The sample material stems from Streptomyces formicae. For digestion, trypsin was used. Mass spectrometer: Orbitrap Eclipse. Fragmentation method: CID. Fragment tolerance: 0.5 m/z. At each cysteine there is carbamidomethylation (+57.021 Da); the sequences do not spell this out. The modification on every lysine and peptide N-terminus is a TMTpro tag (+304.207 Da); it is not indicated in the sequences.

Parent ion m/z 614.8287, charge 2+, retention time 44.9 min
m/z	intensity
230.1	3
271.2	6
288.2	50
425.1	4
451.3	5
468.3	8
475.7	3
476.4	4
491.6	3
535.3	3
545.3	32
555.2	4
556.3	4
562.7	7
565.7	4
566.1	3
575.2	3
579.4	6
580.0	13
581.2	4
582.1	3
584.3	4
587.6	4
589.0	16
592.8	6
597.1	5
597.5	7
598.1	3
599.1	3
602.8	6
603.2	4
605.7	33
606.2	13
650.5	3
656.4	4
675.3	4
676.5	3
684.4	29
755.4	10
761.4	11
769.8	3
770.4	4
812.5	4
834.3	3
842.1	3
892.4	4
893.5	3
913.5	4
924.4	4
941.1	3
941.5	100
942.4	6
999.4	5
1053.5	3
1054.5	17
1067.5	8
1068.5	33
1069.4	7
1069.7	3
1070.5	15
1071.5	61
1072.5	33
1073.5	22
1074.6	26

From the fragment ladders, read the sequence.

The precursor is at m/z 614.8287, its charge is 2+, and its neutral mass is 1227.643 Da.

The y series is read from the C-terminus and starts from water plus a proton (19.018):
y2 288.2: +269.2 = a gap consistent with L/I + R
y ion 545.3: +257.1 = a gap consistent with A + W, or C(+57.02) + P, or E + Q, or R + T
y ion 761.4: +216.1 = a gap consistent with D + T, or E + S
MH+ - last y ion: 467.3 = Y with the terminal +304.21

In the b series, reading runs from the N-terminus and begins at a proton (1.007):
b1 468.3: +467.3 = Y with the terminal +304.21
b2 555.2: +86.9 = S
b3 684.4: +129.2 = E
b4 755.4: +71.0 = A
b5 812.5: +57.1 = G
b6 941.5: +129.0 = E
b7 1054.5: +113.0 = L/I
The gap from the last b ion to the whole peptide (MH+, less water) is 156.1, which corresponds to R

The spectrum is assigned to YSEAGEIR, calculated mass 1227.642 Da. These steps cannot tell L from I.

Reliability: 99%
Marked peaks:
y2	288.2
y5	545.3
y7	761.4
b1	468.3
b2	555.2
b3	684.4
b4	755.4
b5	812.5
b6	941.5
b7	1054.5
y2-NH3	271.2
a6	913.5
precursor-H2O++	605.7
b6 13C	942.4